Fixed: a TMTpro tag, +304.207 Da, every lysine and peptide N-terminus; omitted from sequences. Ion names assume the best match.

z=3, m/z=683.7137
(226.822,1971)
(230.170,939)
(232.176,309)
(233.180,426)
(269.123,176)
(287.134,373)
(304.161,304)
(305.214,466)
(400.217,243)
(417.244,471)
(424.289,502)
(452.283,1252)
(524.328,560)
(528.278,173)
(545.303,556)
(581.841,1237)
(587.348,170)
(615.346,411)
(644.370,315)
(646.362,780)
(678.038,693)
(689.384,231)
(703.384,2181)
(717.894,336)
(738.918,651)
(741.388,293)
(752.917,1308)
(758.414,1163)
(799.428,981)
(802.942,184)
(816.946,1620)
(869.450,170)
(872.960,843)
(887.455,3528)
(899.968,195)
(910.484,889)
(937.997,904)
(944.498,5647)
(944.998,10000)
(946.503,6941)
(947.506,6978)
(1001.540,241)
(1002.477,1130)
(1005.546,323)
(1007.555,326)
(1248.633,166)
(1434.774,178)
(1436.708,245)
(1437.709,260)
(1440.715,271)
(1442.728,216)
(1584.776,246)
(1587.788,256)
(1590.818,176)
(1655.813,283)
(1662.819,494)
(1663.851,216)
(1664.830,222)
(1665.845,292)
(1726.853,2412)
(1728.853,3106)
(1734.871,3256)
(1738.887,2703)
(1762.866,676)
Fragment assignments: 287.134 y2-NH3, 304.161 y2, 305.214 cleaved tag, 400.217 y3-NH3, 417.244 y3, 424.289 a1, 452.283 b1, 524.328 b3 2+, 528.278 y4-NH3, 545.303 y4, 581.841 b4 2+, 587.348 a2, 615.346 b2, 644.370 y5, 646.362 b5 2+, 678.038 prec-NH3 3+, 703.384 b6 2+, 717.894 y9 2+, 741.388 y6-NH3, 752.917 b7 2+, 758.414 y6, 799.428 y10 2+, 816.946 b8 2+, 869.450 y7-H2O, 887.455 y7, 1002.477 y8, 1434.774 y9
Candidate sequences: {"FYKDENVQLER": "near certain"}
PTMs: only the fixed ones
Intensity explained: 29%
Backbone bonds with an ion: 9 of 10
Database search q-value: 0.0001
From protein: ABC-type Dipeptide transport protein, periplasmic (dppA, Q6MQU9)
Taxon: Bdellovibrio bacteriovorus
Neutral mass: 2048.119 Da

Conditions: Material from Bdellovibrio bacteriovorus HD100 was analysed. Digestion of the proteins employed trypsin. The mass spectrometer used for acquisition was Orbitrap Fusion Lumos.